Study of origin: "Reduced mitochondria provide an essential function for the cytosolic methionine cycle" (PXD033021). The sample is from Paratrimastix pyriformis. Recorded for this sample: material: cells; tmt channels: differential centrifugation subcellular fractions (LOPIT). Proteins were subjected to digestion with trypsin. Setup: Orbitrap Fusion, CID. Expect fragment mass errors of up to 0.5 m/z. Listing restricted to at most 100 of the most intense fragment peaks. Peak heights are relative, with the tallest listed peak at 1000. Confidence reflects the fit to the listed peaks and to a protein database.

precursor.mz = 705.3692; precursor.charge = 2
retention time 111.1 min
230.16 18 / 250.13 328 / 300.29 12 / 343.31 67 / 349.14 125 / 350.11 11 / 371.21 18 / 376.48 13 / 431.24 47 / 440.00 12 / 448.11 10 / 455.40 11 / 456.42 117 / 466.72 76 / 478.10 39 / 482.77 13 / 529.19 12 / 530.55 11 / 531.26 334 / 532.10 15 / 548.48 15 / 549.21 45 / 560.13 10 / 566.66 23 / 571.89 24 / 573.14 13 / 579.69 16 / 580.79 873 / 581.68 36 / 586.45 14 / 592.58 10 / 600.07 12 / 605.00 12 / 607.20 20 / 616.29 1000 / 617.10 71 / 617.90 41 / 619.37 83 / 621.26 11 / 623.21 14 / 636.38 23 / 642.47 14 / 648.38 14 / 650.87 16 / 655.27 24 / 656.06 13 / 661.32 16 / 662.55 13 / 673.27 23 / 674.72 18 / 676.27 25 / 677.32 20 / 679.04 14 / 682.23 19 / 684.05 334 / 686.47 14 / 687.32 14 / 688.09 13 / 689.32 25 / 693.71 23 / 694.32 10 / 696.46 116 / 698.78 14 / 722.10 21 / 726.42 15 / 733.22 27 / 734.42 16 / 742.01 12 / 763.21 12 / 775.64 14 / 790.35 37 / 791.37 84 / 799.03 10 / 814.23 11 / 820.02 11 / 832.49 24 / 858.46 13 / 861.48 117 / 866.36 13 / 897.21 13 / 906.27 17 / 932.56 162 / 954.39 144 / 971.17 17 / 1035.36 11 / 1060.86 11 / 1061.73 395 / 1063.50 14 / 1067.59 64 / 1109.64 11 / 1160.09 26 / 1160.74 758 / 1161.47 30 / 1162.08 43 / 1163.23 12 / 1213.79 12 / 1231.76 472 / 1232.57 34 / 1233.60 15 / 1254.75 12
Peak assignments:
- y2, 250.13
- b1, 343.31
- y3, 349.14
- y3 isotope, 350.11
- b2, 456.42
- y4, 478.10
- y5-H2O, 531.26
- y5-H2O isotope, 532.10
- y5, 549.21
- b3, 619.37
- b4, 676.27
- prec-H2O 2+, 696.46
- b6, 790.35
- y9, 791.37
- b7, 861.48
- b8, 932.56
- y10, 954.39
- b9, 1061.73
- y11, 1067.59
- b10, 1160.74
- b11, 1231.76
- b11 isotope, 1232.57
Shortlist:
1. (tmt)-IIYGGGAAEVAC(cam), probability 0.99
PTMs: a TMT 6/10/11-plex tag on the N-terminus and carbamidomethylation on C12
Observed mass: 1408.724 Da
Termini: one end was not made by the enzyme
Residues whose order the peaks leave open: none